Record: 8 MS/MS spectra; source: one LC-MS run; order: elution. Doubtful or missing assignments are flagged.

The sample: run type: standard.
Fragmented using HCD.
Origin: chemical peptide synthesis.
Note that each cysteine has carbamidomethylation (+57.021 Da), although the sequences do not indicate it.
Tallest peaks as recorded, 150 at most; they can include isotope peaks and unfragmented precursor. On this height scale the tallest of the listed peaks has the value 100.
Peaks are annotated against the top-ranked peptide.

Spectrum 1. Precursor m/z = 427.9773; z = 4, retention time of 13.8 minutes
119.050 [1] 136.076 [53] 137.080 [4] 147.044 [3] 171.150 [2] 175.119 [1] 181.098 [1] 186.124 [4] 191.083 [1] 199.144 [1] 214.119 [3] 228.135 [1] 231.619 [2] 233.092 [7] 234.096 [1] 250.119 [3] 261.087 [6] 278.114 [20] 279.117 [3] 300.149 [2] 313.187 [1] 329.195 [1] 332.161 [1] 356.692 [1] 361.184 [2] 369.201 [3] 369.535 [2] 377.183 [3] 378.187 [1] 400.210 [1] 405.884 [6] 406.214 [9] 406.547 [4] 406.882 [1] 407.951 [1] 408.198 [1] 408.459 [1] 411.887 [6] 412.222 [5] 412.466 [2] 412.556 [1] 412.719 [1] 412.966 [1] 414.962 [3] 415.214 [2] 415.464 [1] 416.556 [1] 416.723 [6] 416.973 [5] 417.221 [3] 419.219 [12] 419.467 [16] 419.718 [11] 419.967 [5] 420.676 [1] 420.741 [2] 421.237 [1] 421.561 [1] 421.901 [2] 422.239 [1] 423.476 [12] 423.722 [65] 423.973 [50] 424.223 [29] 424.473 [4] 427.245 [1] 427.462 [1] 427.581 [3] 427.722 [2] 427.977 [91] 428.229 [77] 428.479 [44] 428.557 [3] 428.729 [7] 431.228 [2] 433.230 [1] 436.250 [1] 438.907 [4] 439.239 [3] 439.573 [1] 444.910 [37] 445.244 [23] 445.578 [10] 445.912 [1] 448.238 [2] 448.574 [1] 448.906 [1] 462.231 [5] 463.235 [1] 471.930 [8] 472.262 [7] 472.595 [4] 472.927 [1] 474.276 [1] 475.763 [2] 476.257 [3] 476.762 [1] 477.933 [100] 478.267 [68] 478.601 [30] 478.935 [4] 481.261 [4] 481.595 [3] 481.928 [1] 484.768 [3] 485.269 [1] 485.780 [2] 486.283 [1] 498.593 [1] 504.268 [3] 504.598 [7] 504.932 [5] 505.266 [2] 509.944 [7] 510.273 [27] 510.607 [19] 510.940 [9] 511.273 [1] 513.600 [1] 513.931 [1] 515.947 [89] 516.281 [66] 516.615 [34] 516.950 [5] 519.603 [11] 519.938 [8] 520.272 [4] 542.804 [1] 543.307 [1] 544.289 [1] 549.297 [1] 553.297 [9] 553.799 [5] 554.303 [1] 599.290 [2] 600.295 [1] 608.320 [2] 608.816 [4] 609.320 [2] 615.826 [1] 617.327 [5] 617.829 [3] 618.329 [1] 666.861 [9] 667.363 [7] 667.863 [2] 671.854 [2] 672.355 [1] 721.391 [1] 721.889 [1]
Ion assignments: 175.119 y1 | 361.184 y3 | 181.098 y3++ | 462.231 y4 | 231.619 y4++ | 599.290 y5 | 300.149 y5++ | 356.692 y6++ | 420.741 y7++ | 484.768 y8++ | 553.297 y9++ | 369.201 y9+++ | 617.327 y10++ | 411.887 y10+++ | 666.861 y11++ | 444.910 y11+++ | 477.933 y12+++ | 515.947 y13+++ | 278.114 b2 | 377.183 b3 | 416.556 b10+++ | 475.763 y8-H2O++ | 544.289 y9-H2O++ | 608.320 y10-H2O++ | 608.816 y10-NH3++ | 261.087 b2-NH3 | 615.826 b10-NH3++ | 250.119 a2 | 423.476 parent-H2O++++ | 423.722 parent-NH3++++ | 427.977 parent++++ | 171.150 internal VV-CO | 186.124 internal NV-CO | 199.144 internal VV | 214.119 internal NV | 228.135 internal VQ | 313.187 internal NVV | 136.076 imm Y | 137.080 imm Y M+1 | 279.117 b2 M+1 | 369.535 y9+++ M+1 | 378.187 b3 M+1 | 412.222 y10+++ M+1 | 412.556 y10+++ M+2 | 423.973 parent-NH3++++ M+1 | 424.223 parent-NH3++++ M+2 | 424.473 parent-NH3++++ M+3 | 428.229 parent++++ M+1 | 428.479 parent++++ M+2 | 428.729 parent++++ M+3 | 445.244 y11+++ M+1 | 445.578 y11+++ M+2 | 445.912 y11+++ M+3 | 463.235 y4 M+1 | 478.267 y12+++ M+1 | 478.601 y12+++ M+2 | 478.935 y12+++ M+3 | 485.269 y8++ M+1 | 516.281 y13+++ M+1 | 516.615 y13+++ M+2 | 516.950 y13+++ M+3 | 553.799 y9++ M+1 | 554.303 y9++ M+2 | 600.295 y5 M+1 | 609.320 y10-NH3++ M+1 | 617.829 y10++ M+1 | 618.329 y10++ M+2 | 667.363 y11++ M+1 | 667.863 y11++ M+2
Proposed sequence: YNVVQHQKIHTGER
Certainty: near certain, 99%
Modifications: none
Chemical formula: C74H117N25O22

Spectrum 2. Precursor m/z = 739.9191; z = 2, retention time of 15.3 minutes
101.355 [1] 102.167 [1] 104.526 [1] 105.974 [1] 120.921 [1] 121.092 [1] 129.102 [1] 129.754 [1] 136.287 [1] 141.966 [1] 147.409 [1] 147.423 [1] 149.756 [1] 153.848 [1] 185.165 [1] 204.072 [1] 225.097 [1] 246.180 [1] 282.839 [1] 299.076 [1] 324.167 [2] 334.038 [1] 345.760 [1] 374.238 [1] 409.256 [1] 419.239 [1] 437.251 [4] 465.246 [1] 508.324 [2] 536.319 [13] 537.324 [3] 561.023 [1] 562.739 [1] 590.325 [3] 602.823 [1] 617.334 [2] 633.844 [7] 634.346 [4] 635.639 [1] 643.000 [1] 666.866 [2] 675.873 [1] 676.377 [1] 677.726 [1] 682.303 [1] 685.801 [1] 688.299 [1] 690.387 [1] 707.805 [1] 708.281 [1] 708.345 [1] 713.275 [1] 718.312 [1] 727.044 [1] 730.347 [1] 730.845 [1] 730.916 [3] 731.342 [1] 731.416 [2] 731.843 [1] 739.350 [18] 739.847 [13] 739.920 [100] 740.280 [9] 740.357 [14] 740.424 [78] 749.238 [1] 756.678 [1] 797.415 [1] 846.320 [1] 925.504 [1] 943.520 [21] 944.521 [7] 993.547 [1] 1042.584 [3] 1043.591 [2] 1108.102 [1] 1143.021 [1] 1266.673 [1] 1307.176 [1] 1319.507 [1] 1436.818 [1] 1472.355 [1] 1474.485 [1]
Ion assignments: 246.180 y2 | 374.238 y4 | 943.520 y9 | 1042.584 y10 | 590.325 y11++ | 1266.673 y12 | 633.844 y12++ | 690.387 y13++ | 437.251 b4 | 536.319 b5 | 617.334 b12++ | 666.866 b13++ | 129.102 y1-H2O | 925.504 y9-H2O | 419.239 b4-H2O | 185.165 a2 | 409.256 a4 | 508.324 a5 | 730.916 parent-H2O++ | 739.920 parent++ | 225.097 internal SH | 324.167 internal SHV | 537.324 b5 M+1 | 634.346 y12++ M+1 | 731.416 parent-H2O++ M+1 | 740.424 parent++ M+1 | 944.521 y9 M+1 | 1043.591 y10 M+1
Proposed sequence: VISHVPENTKGAVK
Certainty: near certain, 99%
Modifications: none
Chemical formula: C65H111N19O20

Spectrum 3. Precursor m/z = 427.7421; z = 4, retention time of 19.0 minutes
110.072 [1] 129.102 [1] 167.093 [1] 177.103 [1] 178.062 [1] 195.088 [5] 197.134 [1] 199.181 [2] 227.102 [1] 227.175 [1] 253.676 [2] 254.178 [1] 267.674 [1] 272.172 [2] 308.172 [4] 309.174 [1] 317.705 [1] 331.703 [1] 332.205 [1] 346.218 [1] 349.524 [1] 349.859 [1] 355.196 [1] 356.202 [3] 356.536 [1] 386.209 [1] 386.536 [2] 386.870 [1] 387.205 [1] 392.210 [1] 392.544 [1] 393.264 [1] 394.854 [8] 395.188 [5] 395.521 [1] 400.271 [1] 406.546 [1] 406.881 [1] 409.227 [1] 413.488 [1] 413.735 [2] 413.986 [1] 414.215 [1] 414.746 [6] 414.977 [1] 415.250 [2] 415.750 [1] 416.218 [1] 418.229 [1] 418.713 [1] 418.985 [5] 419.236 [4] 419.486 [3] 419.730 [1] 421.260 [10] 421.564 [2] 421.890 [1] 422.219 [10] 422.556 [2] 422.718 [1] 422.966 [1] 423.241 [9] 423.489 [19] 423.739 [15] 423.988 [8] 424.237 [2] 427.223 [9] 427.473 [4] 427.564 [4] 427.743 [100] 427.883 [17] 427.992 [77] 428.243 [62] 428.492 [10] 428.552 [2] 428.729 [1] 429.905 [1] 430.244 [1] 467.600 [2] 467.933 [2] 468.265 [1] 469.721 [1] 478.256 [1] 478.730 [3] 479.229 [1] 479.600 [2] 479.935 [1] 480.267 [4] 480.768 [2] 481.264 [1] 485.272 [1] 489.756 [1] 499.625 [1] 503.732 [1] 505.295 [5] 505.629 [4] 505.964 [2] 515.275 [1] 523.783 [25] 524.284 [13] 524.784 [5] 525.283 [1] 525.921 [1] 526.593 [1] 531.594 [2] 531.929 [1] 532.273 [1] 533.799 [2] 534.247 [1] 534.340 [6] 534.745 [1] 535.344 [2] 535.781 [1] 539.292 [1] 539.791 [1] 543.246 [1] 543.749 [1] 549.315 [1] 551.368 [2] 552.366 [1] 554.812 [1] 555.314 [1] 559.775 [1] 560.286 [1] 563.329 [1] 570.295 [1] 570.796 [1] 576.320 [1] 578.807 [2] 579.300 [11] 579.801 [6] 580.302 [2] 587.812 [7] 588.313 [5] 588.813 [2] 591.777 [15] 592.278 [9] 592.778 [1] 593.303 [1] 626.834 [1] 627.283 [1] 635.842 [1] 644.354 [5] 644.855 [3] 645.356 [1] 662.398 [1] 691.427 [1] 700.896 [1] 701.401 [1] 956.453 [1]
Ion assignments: 272.172 y2 | 400.271 y3 | 563.329 y4 | 691.427 y5 | 346.218 y5++ | 414.746 y6++ | 480.267 y7++ | 523.783 y8++ | 349.524 y8+++ | 587.812 y9++ | 392.210 y9+++ | 644.354 y10++ | 429.905 y10+++ | 700.896 y11++ | 467.600 y11+++ | 505.295 y12+++ | 413.488 y13++++ | 195.088 b2 | 308.172 b3 | 421.260 b4 | 534.340 b5 | 267.674 b5++ | 662.398 b6 | 331.703 b6++ | 479.600 b12+++ | 578.807 y9-H2O++ | 579.300 y9-NH3++ | 635.842 y10-NH3++ | 167.093 a2 | 393.264 a4 | 423.241 parent-H2O++++ | 423.489 parent-NH3++++ | 427.743 parent++++ | 199.181 internal II-CO | 227.175 internal II | 110.072 imm H | 309.174 b3 M+1 | 332.205 b6++ M+1 | 349.859 y8+++ M+1 | 392.544 y9+++ M+1 | 413.735 y13++++ M+1 | 413.986 y13++++ M+2 | 415.250 y6++ M+1 | 415.750 y6++ M+2 | 423.739 parent-NH3++++ M+1 | 423.988 parent-NH3++++ M+2 | 424.237 parent-NH3++++ M+3 | 427.992 parent++++ M+1 | 428.243 parent++++ M+2 | 428.492 parent++++ M+3 | 467.933 y11+++ M+1 | 468.265 y11+++ M+2 | 479.935 b12+++ M+1 | 480.768 y7++ M+1 | 505.629 y12+++ M+1 | 505.964 y12+++ M+2 | 524.284 y8++ M+1 | 524.784 y8++ M+2 | 525.283 y8++ M+3 | 535.344 b5 M+1 | 579.801 y9-NH3++ M+1 | 580.302 y9-NH3++ M+2 | 588.313 y9++ M+1 | 588.813 y9++ M+2 | 644.855 y10++ M+1 | 645.356 y10++ M+2 | 701.401 y11++ M+1
Proposed sequence: GHIILQSMHKYKPR
Certainty: near certain, 99%
Modifications: none
Chemical formula: C77H126N24O18S

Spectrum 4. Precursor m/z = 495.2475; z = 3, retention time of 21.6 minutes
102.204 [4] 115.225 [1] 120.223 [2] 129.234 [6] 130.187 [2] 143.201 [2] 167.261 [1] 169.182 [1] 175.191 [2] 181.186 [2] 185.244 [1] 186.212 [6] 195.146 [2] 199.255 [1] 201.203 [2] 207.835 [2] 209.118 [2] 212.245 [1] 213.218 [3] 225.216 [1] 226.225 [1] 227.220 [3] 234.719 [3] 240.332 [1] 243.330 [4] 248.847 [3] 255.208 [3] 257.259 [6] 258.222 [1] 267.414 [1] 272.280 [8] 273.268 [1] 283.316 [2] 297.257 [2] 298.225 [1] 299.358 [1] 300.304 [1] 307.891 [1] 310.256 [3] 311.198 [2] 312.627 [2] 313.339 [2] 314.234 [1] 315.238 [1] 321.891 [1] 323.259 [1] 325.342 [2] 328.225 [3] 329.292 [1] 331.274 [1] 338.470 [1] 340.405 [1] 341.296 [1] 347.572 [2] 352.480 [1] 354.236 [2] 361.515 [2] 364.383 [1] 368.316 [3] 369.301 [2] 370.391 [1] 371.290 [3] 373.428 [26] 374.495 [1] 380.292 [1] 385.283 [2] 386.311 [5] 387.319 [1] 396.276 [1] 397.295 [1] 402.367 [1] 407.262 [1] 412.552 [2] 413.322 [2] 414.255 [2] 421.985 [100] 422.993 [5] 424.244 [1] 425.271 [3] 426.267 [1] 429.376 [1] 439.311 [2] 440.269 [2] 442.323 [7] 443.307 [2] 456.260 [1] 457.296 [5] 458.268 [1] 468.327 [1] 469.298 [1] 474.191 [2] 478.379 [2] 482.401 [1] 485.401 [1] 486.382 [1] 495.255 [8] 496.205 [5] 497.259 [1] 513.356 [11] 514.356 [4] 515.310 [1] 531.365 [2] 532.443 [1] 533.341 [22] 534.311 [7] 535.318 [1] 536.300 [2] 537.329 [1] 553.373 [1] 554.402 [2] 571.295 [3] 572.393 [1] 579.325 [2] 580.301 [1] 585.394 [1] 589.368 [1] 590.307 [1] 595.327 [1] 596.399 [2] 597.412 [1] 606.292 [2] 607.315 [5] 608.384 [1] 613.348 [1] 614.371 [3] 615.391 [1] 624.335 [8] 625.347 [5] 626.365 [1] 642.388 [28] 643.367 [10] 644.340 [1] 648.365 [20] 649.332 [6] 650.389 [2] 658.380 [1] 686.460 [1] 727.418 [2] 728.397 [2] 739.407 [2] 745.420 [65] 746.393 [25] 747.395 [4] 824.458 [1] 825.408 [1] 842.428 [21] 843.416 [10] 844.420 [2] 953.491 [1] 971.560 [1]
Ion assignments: 842.428 y7
Proposed sequence: GKGQAAEPPDFNPR
Certainty: toss-up, 60%

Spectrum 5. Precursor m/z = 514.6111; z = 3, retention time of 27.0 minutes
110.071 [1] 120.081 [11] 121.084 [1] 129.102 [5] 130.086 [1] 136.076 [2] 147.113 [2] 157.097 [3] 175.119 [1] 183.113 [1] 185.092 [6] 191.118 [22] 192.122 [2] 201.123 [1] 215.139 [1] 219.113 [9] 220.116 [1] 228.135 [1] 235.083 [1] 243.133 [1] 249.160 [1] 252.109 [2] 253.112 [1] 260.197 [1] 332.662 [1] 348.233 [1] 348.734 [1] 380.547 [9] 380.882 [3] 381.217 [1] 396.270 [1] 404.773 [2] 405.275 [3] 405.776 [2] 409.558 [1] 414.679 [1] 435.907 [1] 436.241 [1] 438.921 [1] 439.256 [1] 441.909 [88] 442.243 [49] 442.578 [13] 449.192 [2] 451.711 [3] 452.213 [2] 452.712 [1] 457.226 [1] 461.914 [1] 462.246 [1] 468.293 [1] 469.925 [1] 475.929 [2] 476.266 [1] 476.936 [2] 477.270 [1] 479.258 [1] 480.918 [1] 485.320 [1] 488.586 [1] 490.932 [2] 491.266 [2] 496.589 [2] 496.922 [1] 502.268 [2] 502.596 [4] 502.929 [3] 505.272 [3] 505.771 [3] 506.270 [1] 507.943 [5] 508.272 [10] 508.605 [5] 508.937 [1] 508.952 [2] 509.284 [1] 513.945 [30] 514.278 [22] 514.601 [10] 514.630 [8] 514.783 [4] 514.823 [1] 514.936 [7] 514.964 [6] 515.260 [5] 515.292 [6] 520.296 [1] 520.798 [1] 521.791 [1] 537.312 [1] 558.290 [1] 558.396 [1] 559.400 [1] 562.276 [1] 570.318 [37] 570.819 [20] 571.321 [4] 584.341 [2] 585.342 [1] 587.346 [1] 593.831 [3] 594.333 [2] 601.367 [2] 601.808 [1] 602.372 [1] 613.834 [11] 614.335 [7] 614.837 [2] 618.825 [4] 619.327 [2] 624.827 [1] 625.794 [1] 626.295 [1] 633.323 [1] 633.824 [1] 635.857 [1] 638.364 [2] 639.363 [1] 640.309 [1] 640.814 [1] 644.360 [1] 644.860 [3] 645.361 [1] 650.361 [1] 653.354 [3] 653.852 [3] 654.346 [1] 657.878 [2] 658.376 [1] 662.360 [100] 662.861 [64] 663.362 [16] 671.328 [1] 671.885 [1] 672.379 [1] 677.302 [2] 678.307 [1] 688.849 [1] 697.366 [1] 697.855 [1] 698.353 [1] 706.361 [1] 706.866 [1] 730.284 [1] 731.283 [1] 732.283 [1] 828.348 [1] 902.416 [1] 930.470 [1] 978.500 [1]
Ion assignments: 175.119 y1 | 521.791 y9++ | 570.318 y10++ | 613.834 y11++ | 409.558 y11+++ | 662.360 y12++ | 441.909 y12+++ | 490.932 y13+++ | 219.113 b2 | 653.354 y12-H2O++ | 191.118 a2 | 157.097 internal PS-CO | 185.092 internal PS | 120.081 imm F | 121.084 imm F M+1 | 192.122 a2 M+1 | 220.116 b2 M+1 | 442.243 y12+++ M+1 | 442.578 y12+++ M+2 | 491.266 y13+++ M+1 | 570.819 y10++ M+1 | 571.321 y10++ M+2 | 614.335 y11++ M+1 | 614.837 y11++ M+2 | 653.852 y12-H2O++ M+1 | 662.861 y12++ M+1 | 663.362 y12++ M+2
Proposed sequence: AFPSPLQRQSASPR
Certainty: toss-up, 60%

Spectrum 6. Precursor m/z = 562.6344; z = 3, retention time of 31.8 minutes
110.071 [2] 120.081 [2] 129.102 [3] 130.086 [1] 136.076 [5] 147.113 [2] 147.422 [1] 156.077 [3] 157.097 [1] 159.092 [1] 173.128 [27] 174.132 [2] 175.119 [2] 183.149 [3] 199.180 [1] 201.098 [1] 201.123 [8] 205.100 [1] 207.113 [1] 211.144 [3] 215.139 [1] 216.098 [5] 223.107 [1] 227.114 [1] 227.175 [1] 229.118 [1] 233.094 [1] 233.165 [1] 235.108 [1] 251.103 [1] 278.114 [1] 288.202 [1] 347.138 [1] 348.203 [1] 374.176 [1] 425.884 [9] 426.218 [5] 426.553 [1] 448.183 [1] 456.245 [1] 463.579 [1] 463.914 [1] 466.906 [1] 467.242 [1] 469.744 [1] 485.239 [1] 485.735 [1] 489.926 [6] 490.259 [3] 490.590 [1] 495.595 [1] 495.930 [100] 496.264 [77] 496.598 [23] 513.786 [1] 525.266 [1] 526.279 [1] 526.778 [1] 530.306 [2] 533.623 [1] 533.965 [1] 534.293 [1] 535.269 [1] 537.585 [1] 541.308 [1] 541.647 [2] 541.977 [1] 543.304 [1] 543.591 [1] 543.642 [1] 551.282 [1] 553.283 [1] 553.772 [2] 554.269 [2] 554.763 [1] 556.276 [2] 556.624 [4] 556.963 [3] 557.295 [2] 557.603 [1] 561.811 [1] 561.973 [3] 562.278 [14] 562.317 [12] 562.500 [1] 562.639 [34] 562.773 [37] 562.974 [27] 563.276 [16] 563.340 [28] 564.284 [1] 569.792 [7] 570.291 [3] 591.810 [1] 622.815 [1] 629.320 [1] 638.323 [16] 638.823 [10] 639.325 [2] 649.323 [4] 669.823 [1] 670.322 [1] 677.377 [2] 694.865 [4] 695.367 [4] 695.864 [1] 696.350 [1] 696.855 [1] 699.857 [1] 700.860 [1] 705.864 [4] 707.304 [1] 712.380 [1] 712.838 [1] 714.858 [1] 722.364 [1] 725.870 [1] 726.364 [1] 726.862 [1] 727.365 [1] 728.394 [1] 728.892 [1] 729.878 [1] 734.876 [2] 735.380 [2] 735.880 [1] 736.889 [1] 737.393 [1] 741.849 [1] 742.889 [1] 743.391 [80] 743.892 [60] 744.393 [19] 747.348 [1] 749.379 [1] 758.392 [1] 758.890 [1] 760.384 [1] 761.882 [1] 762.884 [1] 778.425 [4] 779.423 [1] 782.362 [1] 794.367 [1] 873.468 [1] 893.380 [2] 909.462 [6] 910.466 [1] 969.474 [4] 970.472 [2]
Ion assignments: 175.119 y1 | 782.362 y6 | 526.279 y8++ | 569.792 y9++ | 638.323 y10++ | 694.865 y11++ | 463.579 y11+++ | 743.391 y12++ | 495.930 y12+++ | 533.623 y13+++ | 201.123 b2 | 629.320 y10-H2O++ | 734.876 y12-NH3++ | 530.306 b5-H2O | 173.128 a2 | 562.639 parent+++ | 183.149 internal IP-CO | 205.100 internal TM-CO | 211.144 internal IP | 216.098 internal NT | 233.094 internal TM | 347.138 internal NTM | 348.203 internal PLH | 110.071 imm H | 120.081 imm F | 174.132 a2 M+1 | 463.914 y11+++ M+1 | 496.264 y12+++ M+1 | 496.598 y12+++ M+2 | 526.778 y8++ M+1 | 562.974 parent+++ M+1 | 570.291 y9++ M+1 | 638.823 y10++ M+1 | 639.325 y10++ M+2 | 695.367 y11++ M+1 | 695.864 y11++ M+2 | 735.380 y12-NH3++ M+1 | 735.880 y12-NH3++ M+2 | 743.892 y12++ M+1 | 744.393 y12++ M+2
Proposed sequence: SIPLHSLRFNNTMR
Certainty: very likely, 90%
Modifications: none
Chemical formula: C73H120N24O20S

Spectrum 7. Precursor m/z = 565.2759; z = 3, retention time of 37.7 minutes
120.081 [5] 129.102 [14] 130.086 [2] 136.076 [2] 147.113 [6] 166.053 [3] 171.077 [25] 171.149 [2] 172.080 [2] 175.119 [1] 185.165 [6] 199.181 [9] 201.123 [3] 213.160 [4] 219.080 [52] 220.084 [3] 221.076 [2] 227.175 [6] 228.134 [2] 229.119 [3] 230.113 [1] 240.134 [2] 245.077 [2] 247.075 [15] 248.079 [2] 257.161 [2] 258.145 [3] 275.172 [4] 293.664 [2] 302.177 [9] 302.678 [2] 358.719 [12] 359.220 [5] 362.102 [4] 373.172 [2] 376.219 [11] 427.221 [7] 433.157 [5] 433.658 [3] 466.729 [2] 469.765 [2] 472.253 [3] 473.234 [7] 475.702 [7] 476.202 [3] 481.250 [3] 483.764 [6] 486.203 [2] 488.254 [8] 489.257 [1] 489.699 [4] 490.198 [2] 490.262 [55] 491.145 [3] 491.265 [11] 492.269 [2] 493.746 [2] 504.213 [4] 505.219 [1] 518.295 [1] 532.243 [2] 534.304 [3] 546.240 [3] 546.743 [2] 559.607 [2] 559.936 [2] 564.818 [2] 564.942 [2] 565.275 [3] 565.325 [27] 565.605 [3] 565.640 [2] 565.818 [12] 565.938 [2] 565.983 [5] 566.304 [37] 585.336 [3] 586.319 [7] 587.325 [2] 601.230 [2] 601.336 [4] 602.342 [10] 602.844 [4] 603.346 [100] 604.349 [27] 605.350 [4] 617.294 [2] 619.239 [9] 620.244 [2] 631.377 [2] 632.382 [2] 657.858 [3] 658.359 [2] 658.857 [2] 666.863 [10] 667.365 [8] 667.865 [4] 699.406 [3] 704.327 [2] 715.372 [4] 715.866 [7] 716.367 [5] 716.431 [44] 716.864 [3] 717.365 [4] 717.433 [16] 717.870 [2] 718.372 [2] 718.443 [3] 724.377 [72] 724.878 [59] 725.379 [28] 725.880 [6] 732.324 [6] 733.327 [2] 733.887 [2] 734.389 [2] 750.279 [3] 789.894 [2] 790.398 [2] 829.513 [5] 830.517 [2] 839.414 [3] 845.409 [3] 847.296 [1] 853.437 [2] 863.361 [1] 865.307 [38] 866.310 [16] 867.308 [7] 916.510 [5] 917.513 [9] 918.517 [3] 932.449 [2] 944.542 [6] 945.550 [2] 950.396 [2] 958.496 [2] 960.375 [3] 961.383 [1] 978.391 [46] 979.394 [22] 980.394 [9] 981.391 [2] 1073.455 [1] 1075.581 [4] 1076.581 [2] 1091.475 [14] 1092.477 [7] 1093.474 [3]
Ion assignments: 147.113 y1 | 275.172 y2 | 376.219 y3 | 490.262 y4 | 603.346 y5 | 302.177 y5++ | 716.431 y6 | 358.719 y6++ | 829.513 y7 | 944.542 y8 | 1075.581 y9 | 602.342 y10++ | 666.863 y11++ | 724.377 y12++ | 789.894 y13++ | 247.075 b2 | 362.102 b3 | 491.145 b4 | 619.239 b5 | 750.279 b6 | 865.307 b7 | 433.157 b7++ | 978.391 b8 | 489.699 b8++ | 1091.475 b9 | 546.240 b9++ | 129.102 y1-H2O | 130.086 y1-NH3 | 257.161 y2-H2O | 258.145 y2-NH3 | 472.253 y4-H2O | 473.234 y4-NH3 | 585.336 y5-H2O | 586.319 y5-NH3 | 293.664 y5-NH3++ | 699.406 y6-NH3 | 657.858 y11-H2O++ | 715.372 y12-H2O++ | 715.866 y12-NH3++ | 601.230 b5-H2O | 847.296 b7-H2O | 960.375 b8-H2O | 1073.455 b9-H2O | 219.080 a2 | 950.396 a8 | 565.275 parent+++ | 199.181 internal IL-CO | 201.123 internal DI-CO | 227.175 internal IL | 228.134 internal IN | 229.119 internal DI | 230.113 internal TQ | 245.077 internal DE | 373.172 internal DEK | 488.254 internal KMDI | 504.213 internal MDEK | 220.084 a2 M+1 | 248.079 b2 M+1 | 302.678 y5++ M+1 | 359.220 y6++ M+1 | 433.658 b7++ M+1 | 489.257 internal KMDI M+1 | 490.198 b8++ M+1 | 491.265 y4 M+1 | 492.269 y4 M+2 | 505.219 internal MDEK M+1 | 546.743 b9++ M+1 | 565.605 parent+++ M+1 | 565.938 parent+++ M+2 | 587.325 y5-NH3 M+1 | 602.844 y10++ M+1 | 604.349 y5 M+1 | 605.350 y5 M+2 | 620.244 b5 M+1 | 658.359 y11-H2O++ M+1 | 658.857 y11-H2O++ M+2 | 667.365 y11++ M+1 | 667.865 y11++ M+2 | 716.367 y12-NH3++ M+1 | 716.864 y12-NH3++ M+2 | 717.365 y12-NH3++ M+3 | 717.433 y6 M+1 | 718.443 y6 M+2 | 724.878 y12++ M+1 | 725.379 y12++ M+2 | 725.880 y12++ M+3 | 790.398 y13++ M+1 | 830.517 y7 M+1 | 866.310 b7 M+1 | 867.308 b7 M+2 | 945.550 y8 M+1 | 961.383 b8-H2O M+1 | 979.394 b8 M+1 | 980.394 b8 M+2 | 981.391 b8 M+3 | 1076.581 y9 M+1 | 1092.477 b9 M+1 | 1093.474 b9 M+2
Proposed sequence: DMDEKMDILINTQK
Certainty: near certain, 99%
Modifications: none
Chemical formula: C70H120N18O26S2

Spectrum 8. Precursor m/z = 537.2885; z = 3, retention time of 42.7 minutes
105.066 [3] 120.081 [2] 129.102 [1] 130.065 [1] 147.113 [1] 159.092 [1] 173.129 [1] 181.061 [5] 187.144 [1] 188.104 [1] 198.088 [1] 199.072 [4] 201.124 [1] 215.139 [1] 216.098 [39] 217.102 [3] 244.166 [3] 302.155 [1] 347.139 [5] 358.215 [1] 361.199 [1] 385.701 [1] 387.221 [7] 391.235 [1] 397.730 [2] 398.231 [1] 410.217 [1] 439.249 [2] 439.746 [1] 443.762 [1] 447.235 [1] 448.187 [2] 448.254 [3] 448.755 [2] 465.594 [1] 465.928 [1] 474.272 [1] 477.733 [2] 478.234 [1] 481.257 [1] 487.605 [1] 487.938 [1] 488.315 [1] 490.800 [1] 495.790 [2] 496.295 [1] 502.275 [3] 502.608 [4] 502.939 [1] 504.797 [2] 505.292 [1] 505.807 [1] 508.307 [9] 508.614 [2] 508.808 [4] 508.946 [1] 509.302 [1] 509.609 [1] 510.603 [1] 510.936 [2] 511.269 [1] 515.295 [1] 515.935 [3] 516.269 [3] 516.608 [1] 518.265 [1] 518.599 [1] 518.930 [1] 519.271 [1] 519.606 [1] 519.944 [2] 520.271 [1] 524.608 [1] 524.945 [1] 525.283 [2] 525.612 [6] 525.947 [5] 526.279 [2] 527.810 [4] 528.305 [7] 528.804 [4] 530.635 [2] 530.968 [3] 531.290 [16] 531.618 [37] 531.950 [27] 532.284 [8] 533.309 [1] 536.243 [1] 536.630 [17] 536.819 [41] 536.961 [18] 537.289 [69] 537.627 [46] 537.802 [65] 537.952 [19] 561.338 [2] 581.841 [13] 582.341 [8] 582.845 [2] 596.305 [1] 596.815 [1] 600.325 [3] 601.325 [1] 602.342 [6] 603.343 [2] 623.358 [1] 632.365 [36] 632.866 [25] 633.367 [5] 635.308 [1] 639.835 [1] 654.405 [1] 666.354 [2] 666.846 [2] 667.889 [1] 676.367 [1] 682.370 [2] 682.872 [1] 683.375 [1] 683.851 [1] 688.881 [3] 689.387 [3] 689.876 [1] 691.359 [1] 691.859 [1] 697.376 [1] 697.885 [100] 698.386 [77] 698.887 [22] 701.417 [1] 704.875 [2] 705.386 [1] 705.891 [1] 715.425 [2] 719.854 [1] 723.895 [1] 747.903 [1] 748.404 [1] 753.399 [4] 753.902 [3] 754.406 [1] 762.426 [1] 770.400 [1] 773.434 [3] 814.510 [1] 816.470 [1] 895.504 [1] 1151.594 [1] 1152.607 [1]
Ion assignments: 147.113 y1 | 244.166 y2 | 391.235 y3 | 561.338 y5 | 508.307 y9++ | 581.841 y10++ | 632.365 y11++ | 697.885 y12++ | 465.594 y12+++ | 216.098 b2 | 347.139 b3 | 448.187 b4 | 683.851 b12++ | 129.102 y1-H2O | 623.358 y11-H2O++ | 688.881 y12-H2O++ | 753.399 y13-NH3++ | 198.088 b2-H2O | 199.072 b2-NH3 | 188.104 a2 | 531.290 parent-H2O+++ | 531.618 parent-NH3+++ | 537.289 parent+++ | 358.215 internal IFP | 361.199 internal FGR | 120.081 imm F | 217.102 b2 M+1 | 465.928 y12+++ M+1 | 508.808 y9++ M+1 | 531.950 parent-NH3+++ M+1 | 532.284 parent-NH3+++ M+2 | 537.627 parent+++ M+1 | 582.341 y10++ M+1 | 582.845 y10++ M+2 | 632.866 y11++ M+1 | 633.367 y11++ M+2 | 689.387 y12-H2O++ M+1 | 698.386 y12++ M+1 | 698.887 y12++ M+2 | 753.902 y13-NH3++ M+1 | 754.406 y13-NH3++ M+2
Proposed sequence: SQMTFGRLQGIFPK
Certainty: near certain, 99%
Modifications: none
Chemical formula: C73H116N20O19S